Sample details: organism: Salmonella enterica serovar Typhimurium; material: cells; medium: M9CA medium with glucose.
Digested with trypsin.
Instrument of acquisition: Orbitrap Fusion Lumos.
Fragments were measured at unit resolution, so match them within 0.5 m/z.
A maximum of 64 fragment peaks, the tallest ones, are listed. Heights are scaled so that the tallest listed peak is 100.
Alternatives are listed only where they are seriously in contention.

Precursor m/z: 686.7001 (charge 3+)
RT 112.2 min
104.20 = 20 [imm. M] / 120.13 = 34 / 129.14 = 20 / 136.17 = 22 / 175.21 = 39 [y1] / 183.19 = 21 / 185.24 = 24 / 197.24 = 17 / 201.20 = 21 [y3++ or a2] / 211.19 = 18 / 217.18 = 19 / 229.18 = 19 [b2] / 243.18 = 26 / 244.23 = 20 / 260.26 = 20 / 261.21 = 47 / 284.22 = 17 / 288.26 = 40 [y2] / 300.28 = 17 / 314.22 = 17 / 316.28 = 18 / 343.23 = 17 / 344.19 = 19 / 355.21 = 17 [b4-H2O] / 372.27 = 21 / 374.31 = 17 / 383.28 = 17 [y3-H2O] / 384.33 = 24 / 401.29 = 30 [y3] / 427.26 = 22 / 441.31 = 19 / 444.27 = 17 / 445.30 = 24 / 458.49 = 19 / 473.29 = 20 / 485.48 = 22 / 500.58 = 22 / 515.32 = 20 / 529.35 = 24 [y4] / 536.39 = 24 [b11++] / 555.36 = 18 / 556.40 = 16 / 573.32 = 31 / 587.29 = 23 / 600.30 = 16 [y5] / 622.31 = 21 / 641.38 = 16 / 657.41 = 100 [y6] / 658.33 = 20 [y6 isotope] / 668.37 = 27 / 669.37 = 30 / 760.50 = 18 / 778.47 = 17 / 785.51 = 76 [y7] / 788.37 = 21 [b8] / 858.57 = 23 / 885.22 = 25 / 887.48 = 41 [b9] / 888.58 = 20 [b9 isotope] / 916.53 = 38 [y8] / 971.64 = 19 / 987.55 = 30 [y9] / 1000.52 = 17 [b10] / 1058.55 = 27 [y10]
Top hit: LN[Deamidated]GSLAC[Carbamidomethyl]AVIAAMQGAQIIR
Assignment confidence: probable
Modified residues: deamidation on N2 and carbamidomethylation on C7 | Formula: C87H152N26O27S2 | Bonds covered: 13 of 19 | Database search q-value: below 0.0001 | Measured neutral mass: 2057.078 Da | Residues the ladder does not order: L1-N2, G3-A8